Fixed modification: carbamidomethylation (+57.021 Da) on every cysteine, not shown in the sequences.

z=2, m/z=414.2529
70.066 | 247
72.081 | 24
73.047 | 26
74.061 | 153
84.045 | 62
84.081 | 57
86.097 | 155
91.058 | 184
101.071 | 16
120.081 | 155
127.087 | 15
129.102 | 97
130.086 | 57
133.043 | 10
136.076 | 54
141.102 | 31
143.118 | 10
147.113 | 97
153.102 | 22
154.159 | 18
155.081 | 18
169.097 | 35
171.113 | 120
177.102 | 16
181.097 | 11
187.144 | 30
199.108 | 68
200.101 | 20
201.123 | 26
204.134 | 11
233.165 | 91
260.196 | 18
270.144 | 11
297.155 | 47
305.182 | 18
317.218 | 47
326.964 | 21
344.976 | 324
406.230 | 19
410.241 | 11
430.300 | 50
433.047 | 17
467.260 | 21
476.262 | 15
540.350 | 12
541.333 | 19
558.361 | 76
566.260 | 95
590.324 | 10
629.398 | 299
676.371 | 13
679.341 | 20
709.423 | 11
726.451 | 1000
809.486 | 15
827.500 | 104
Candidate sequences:
  TPAQIGLK: confident
Elemental formula: C37H66N10O11 | Theoretical neutral mass: 826.4913 Da | Backbone bonds with an ion: 7 of 7 | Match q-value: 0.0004 | Measured neutral mass: 826.491 Da | Residues the ladder does not order: none
Peak identities:
  147.113 y1
  260.196 y2
  317.218 y3
  430.300 y4
  558.361 y5
  629.398 y6
  726.451 y7
  199.108 b2
  270.144 b3
  129.102 y1-H2O
  130.086 y1-NH3
  541.333 y5-NH3
  709.423 y7-NH3
  181.097 b2-H2O
  74.061 a1
  171.113 a2
  827.500 parent
  141.102 int PA-CO
  169.097 int PA
  200.101 int AQ
  297.155 int PAQ
  410.241 int PAQI
  467.260 int PAQIG
  70.066 immonium P
  84.045 immonium Q-NH3
  84.081 immonium K-NH3
  86.097 immonium L/I
  101.071 immonium Q

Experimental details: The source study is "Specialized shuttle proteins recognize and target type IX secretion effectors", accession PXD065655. The specimen is from Flavobacterium johnsoniae. Cells cross-linked with DSSO, lysed in DDM, anti-GFP agarose pull-down, short SDS-PAGE stacking, in-gel trypsin digest; nanoLC C18 50 cm, Q Exactive Plus, data-dependent top-10 HCD, label-free quantification. The protease used was trypsin. Instrument used: Q Exactive Plus. Peaks come from MaxQuant's processed lists, in which most multiply charged fragments are given as 1+.